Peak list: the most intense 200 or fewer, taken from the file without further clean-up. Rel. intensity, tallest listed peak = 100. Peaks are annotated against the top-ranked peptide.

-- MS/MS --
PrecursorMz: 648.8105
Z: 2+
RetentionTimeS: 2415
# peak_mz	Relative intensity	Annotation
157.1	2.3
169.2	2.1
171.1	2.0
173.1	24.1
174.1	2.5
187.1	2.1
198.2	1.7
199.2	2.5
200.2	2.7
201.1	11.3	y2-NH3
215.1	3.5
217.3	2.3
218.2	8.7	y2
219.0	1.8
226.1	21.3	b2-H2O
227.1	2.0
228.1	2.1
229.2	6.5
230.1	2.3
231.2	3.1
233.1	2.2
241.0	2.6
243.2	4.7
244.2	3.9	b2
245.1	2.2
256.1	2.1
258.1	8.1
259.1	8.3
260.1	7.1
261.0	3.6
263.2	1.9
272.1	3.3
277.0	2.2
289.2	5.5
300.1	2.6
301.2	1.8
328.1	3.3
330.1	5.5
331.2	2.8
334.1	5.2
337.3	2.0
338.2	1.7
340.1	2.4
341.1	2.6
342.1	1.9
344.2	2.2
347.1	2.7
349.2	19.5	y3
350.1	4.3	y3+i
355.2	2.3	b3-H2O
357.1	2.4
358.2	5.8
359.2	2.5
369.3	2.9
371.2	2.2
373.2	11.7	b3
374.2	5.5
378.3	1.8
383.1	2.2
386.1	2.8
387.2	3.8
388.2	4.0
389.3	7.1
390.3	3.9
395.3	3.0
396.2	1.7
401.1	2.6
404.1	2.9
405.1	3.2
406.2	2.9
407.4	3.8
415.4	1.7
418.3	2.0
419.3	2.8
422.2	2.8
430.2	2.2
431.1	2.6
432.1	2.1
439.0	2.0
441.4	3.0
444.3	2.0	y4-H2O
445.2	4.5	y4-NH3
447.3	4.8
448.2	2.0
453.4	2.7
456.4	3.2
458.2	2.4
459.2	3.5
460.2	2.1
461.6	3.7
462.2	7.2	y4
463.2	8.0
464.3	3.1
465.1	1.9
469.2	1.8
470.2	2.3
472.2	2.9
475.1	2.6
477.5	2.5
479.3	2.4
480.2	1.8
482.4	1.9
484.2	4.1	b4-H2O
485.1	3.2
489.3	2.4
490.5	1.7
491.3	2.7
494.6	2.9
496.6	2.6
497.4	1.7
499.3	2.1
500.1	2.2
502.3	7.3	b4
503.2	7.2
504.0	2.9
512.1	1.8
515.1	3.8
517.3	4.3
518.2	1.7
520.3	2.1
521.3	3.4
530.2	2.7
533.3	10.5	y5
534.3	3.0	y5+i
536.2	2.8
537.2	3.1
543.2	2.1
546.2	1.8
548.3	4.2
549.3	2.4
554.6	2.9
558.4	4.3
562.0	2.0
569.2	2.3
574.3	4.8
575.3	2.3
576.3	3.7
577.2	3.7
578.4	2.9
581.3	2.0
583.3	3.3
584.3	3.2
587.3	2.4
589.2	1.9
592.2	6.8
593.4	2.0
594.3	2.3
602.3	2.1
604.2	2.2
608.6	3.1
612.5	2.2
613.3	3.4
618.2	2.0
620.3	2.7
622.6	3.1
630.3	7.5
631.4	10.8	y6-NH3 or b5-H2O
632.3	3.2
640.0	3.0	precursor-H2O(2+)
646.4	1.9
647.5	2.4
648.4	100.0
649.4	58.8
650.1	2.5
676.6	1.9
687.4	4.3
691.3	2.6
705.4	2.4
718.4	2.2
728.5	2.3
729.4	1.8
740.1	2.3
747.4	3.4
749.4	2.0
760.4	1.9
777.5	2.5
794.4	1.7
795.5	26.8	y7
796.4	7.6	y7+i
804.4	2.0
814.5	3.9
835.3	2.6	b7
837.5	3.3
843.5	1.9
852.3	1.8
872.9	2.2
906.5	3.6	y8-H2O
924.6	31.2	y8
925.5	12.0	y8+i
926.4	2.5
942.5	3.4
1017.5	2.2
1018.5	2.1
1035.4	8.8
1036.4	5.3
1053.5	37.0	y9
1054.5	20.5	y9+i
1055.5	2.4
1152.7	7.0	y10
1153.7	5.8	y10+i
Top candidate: [Carbamyl]-TVEEFDAIMAK, 85%
Molecular formula: C56H89N13O20S; Calculated mass: 1295.6068 Da; Precursor error: -0.2 ppm; Matched intensity: 30%; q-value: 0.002

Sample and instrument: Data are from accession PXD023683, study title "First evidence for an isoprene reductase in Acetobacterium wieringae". Sample conditions: organism: enrichment culture (Acetobacterium wieringae and Comamonas sp.); material: cells; medium: H2/bicarbonate minimal medium; treatment: no isoprene; time: 10 days. The protease here was trypsin. These are HCD spectra acquired on Orbitrap Fusion Lumos. Low-resolution MS/MS; allow 0.5 m/z on fragment masses.